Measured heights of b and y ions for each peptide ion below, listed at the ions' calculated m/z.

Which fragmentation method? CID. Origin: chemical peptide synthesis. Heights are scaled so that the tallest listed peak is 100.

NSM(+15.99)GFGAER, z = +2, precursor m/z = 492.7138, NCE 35
• 870.38,"1" y8
• 810.31,"5" b8
• 783.35,"45" y7
• 681.27,"4" b7
• 636.31,"100" y6
• 610.23,"2" b6
• 579.29,"22" y5
• 553.21,"17" b5
• 435.69,"59" y8++
• 432.22,"94" y4
• 406.14,"9" b4
• 392.18,"31" y7++
• 375.20,"10" y3
• 349.12,"30" b3
• 304.16,"15" y2
• 202.08,"17" b2
• 175.12,"9" y1

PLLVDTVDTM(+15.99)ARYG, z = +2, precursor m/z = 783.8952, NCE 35
• 1469.73,"2" y13
• 1356.65,"33" y12
• 1328.69,"2" b12
• 1243.56,"48" y11
• 1172.59,"6" b11
• 1144.49,"100" y10
• 1101.55,"5" b10
• 1029.47,"65" y9
• 954.51,"5" b9
• 928.42,"35" y8
• 853.47,"26" b8
• 829.35,"79" y7
• 746.38,"38" b13++
• 738.44,"22" b7
• 735.37,"6" y13++
• 714.32,"40" y6
• 678.83,"5" y12++
• 664.85,"85" b12++
• 639.37,"16" b6
• 622.28,"6" y11++
• 613.28,"16" y5
• 538.32,"45" b5
• 515.24,"1" y9++
• 466.24,"16" y4
• 464.71,"1" y8++
• 423.30,"24" b4
• 395.20,"29" y3
• 324.23,"34" b3

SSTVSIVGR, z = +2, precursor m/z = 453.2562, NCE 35
• 731.44,"21" y7
• 674.37,"9" b7
• 630.39,"13" y6
• 575.30,"7" b6
• 531.32,"52" y5
• 462.22,"7" b5
• 444.29,"100" y4
• 409.74,"3" y8++
• 375.19,"18" b4
• 331.21,"23" y3
• 276.12,"2" b3
• 232.14,"13" y2
• 175.12,"17" y1

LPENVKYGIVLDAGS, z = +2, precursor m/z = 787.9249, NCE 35
• 1364.71,"9" y13
• 1341.74,"9" b12
• 1235.66,"9" y12
• 1226.71,"29" b11
• 1121.62,"6" y11
• 1113.63,"41" b10
• 1022.55,"32" y10
• 1014.56,"41" b9
• 901.48,"12" b8
• 894.46,"12" y9
• 844.46,"9" b7
• 735.40,"41" b14++
• 731.39,"71" y8
• 706.89,"32" b13++
• 682.86,"26" y13++
• 681.39,"18" b6
• 674.37,"38" y7
• 671.37,"100" b12++
• 618.34,"6" y12++
• 613.86,"9" b11++
• 561.29,"15" y6
• 557.32,"9" b10++
• 553.30,"44" b5
• 462.22,"12" y5
• 454.23,"12" b4
• 349.14,"6" y4
• 340.19,"3" b3

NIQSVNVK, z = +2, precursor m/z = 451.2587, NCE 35
• 755.40,"2" b7
• 674.38,"100" y6
• 656.34,"3" b6
• 546.32,"21" y5
• 459.29,"3" y4
• 443.22,"9" b4
• 394.24,"8" y7++
• 360.22,"5" y3
• 356.19,"8" b3
• 337.70,"3" y6++
• 228.13,"25" b2

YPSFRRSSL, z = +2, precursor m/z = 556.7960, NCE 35
• 981.49,"2" b8
• 894.46,"2" b7
• 852.47,"3" y7
• 807.43,"3" b6
• 765.44,"3" y6
• 651.32,"8" b5
• 618.37,"2" y5
• 495.22,"2" b4
• 491.25,"100" b8++
• 475.26,"26" y8++
• 462.27,"12" y4
• 447.73,"5" b7++
• 426.74,"40" y7++
• 404.22,"15" b6++
• 383.22,"23" y6++
• 348.16,"3" b3
• 326.17,"4" b5++
• 306.17,"1" y3
• 261.12,"9" b2
• 219.13,"5" y2

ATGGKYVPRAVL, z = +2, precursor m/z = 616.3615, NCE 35
• 1100.62,"2" b11
• 1059.63,"5" y10
• 1002.61,"6" y9
• 1001.55,"3" b10
• 945.59,"8" y8
• 930.52,"2" b9
• 817.49,"100" y7
• 677.36,"22" b7
• 654.43,"40" y6
• 580.84,"30" y11++
• 578.29,"17" b6
• 555.36,"68" y5
• 550.81,"61" b11++
• 530.32,"44" y10++
• 501.81,"13" y9++
• 501.28,"12" b10++
• 473.30,"8" y8++
• 465.76,"10" b9++
• 458.31,"4" y4
• 415.23,"11" b5
• 387.71,"2" b8++
• 339.18,"3" b7++
• 287.14,"4" b4

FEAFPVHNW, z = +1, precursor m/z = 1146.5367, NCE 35
• 999.47,"3" y8
• 942.45,"66" b8
• 870.43,"34" y7
• 828.40,"56" b7
• 799.39,"20" y6
• 691.34,"4" b6
• 652.32,"100" y5
• 592.28,"1" b5
• 555.27,"2" y4
• 495.22,"1" b4
• 456.20,"36" y3
• 348.16,"2" b3